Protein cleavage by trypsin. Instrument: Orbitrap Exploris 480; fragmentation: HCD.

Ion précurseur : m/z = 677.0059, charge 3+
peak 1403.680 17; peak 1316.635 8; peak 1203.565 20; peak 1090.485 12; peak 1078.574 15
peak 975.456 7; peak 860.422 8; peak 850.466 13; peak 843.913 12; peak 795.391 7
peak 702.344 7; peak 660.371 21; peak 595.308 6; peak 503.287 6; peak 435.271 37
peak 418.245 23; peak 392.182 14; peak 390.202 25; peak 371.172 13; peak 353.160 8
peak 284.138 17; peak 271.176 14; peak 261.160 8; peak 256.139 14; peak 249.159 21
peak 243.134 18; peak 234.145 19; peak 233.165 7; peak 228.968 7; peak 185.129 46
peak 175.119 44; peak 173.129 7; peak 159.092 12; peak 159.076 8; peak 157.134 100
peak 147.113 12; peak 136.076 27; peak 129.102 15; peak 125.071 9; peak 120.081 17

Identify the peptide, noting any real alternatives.
AIASPWSILDDHQDFVSK
ID confidence: 0.99

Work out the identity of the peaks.
120.081 F immonium
129.102 y1-H2O+
147.113 y1+
157.134 a2+
159.076 internal AS
159.092 W immonium
185.129 b2+
234.145 y2+
284.138 internal PW
353.160 internal SPW-H2O
371.172 internal SPW
595.308 y5+
702.344 y12++
795.391 y13++
843.913 y14++
860.422 y7+
975.456 y8+
1090.485 y9+
1203.565 y10+
1316.635 y11+
1403.680 y12+

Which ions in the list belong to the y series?
y1, y2, y5, y7, y8, y9, y10, y11, y12, y13 and y14.